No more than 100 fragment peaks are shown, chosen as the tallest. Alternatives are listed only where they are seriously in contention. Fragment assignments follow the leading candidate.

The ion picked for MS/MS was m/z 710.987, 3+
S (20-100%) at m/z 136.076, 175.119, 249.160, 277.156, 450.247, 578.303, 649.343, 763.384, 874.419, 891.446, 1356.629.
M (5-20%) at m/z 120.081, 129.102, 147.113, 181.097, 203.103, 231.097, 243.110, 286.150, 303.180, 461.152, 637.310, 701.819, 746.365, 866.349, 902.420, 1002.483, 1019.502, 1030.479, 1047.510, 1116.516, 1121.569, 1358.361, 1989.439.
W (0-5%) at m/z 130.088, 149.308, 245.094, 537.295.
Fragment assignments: {"175.119": "y1", "303.180": "y2", "450.247": "y3", "578.303": "y4", "649.343": "y5", "763.384": "y6", "891.446": "y7", "1019.502": "y8", "277.156": "b2", "286.150": "y2-NH3", "746.365": "y6-NH3", "874.419": "y7-NH3", "1002.483": "y8-NH3", "1116.516": "y9-NH3", "866.349": "b7-H2O", "249.160": "a2", "203.103": "int TE-CO", "231.097": "int TE", "243.110": "int NQ", "461.152": "int TEDD", "120.081": "imm. F", "136.076": "imm. Y"}
Proposed peptides:
* YITEDDFNNQQNAQFQR [firm]
Bond coverage: 9 of 16; Protein: Pseudouridylate synthase 1 homolog (LOC113501703, A0A7E5WEX5); Residues: 138-154

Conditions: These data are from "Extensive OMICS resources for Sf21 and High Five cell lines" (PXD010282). Species listed for the study: Spodoptera frugiperda and Trichoplusia ni. Protein cleavage by trypsin. Fragments with a clear isotope pattern were recalculated as singly charged ions.